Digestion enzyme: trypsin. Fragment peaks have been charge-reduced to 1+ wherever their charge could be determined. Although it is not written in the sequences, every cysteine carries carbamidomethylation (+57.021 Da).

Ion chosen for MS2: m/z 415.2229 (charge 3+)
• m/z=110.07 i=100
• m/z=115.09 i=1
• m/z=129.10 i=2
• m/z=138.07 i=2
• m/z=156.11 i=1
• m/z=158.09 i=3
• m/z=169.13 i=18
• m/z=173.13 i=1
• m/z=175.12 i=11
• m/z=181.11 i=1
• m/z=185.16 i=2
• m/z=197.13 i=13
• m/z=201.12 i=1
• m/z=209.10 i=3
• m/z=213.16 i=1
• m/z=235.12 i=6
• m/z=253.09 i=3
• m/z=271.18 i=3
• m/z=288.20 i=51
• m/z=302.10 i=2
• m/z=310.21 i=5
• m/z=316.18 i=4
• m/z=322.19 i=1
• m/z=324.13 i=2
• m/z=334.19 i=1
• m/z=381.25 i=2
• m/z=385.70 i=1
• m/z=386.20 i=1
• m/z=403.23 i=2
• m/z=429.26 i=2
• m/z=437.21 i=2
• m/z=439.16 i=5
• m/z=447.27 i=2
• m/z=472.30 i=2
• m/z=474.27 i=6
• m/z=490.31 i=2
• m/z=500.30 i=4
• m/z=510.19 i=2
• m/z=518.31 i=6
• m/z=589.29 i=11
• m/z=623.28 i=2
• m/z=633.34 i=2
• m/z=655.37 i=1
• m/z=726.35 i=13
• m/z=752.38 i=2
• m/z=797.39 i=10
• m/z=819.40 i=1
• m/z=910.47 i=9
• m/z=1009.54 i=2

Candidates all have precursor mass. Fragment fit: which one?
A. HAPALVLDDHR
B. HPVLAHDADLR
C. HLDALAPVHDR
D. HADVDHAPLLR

Option B.

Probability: 0.99
Interpreted peaks: 110.07: imm. H, 158.09: y1-NH3, 169.13: PV-CO internal, 175.12: y1, 181.11: AH-CO internal, 185.16: VL-CO internal, 197.13: PV internal, 209.10: AH internal, 213.16: VL internal, 235.12: b2, 253.09: HD internal, 271.18: y2-NH3, 288.20: y2, 302.10: DAD internal, 310.21: PVL internal, 316.18: b3-H2O, 322.19: LAH internal, 324.13: AHD internal, 334.19: b3, 381.25: PVLA internal, 385.70: b7^2, 386.20: y3-NH3, 403.23: y3, 429.26: b4-H2O, 437.21: LAHD internal, 439.16: HDAD internal, 447.27: b4, 474.27: y4, 490.31: a5, 500.30: b5-H2O, 518.31: b5, 589.29: y5, 633.34: PVLAHD internal, 655.37: b6, 726.35: y6, 752.38: b7-H2O, 797.39: y7, 910.47: y8, 1009.54: y9